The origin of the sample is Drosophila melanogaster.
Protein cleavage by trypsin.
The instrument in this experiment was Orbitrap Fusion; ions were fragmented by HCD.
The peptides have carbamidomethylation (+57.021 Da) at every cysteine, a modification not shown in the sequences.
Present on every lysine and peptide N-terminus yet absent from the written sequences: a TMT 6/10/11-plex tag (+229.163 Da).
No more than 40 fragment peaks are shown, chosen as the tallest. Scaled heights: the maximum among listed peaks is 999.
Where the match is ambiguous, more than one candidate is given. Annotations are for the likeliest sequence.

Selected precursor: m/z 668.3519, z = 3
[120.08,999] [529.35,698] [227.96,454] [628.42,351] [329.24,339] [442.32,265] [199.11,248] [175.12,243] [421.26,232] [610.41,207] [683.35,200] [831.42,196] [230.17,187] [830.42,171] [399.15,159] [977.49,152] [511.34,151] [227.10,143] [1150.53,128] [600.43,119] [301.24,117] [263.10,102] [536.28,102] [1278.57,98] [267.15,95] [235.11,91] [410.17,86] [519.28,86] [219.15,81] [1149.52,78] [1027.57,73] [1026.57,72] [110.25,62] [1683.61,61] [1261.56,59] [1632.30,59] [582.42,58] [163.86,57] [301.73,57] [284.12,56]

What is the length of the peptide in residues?
15 residues.

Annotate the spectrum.
175.12 y1, 421.26 y3, 536.28 y4, 683.35 y5, 830.42 y6, 977.49 y7, 1278.57 y10, 329.24 b1, 442.32 b2, 529.35 b3, 628.42 b4, 1026.57 b8, 511.34 b3-H2O, 610.41 b4-H2O, 301.24 a1, 600.43 a4, 199.11 PE-CO internal, 227.10 PE internal, 235.11 DF-CO internal, 263.10 DF internal, 284.12 PEG internal, 399.15 PEGD internal, 410.17 DFF internal, 120.08 imm. F, 230.17 whole tag, 1027.57 b8 isotope

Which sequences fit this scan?
VISVPEGDFFFDFVR (prob. 0.99)